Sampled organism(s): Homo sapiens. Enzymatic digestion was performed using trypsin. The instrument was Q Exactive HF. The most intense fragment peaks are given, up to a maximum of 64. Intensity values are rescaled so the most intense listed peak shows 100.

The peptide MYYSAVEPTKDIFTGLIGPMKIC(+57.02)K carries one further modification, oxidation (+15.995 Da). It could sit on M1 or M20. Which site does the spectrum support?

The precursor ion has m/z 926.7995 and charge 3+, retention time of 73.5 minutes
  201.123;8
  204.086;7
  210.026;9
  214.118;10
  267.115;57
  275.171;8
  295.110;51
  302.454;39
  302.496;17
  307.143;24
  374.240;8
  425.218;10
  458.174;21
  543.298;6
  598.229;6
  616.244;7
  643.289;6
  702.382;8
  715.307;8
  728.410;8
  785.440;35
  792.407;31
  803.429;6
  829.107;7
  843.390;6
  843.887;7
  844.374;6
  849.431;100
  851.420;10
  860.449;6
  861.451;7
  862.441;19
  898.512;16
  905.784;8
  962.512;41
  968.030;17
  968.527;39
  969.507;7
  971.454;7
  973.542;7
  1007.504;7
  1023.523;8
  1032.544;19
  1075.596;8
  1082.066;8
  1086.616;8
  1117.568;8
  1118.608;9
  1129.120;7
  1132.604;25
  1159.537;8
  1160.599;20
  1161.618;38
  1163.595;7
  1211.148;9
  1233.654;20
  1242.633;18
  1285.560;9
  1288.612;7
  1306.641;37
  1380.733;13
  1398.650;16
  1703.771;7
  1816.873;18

What is seen for b2 at 295.110, y7 at 849.431 and y8 at 962.512 fits M20 and does not fit M1. Position of the modification: M20. Written out: MYYSAVEPTKDIFTGLIGPM(+15.99)KIC(+57.02)K.

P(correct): 99%
Peak annotations:
- 307.143: y2
- 792.407: y6
- 849.431: y7
- 425.218: y7^2+
- 962.512: y8
- 1075.596: y9
- 1132.604: y10
- 1233.654: y11
- 1380.733: y12
- 968.030: y17^2+
- 1032.544: y18^2+
- 1082.066: y19^2+
- 1242.633: y22^2+
- 295.110: b2
- 458.174: b3
- 616.244: b5
- 715.307: b6
- 1285.560: b11
- 643.289: b11^2+
- 1398.650: b12
- 1703.771: b15
- 1816.873: b16
- 728.410: y6-64
- 898.512: y8-64
- 860.449: y15-17^2+
- 1023.523: y18-18^2+
- 598.229: b5-18
- 843.390: b15-18^2+
- 843.887: b15-17^2+
- 267.115: a2
- 702.382: internal PTKDIF
- 968.527: y17^2+ iso1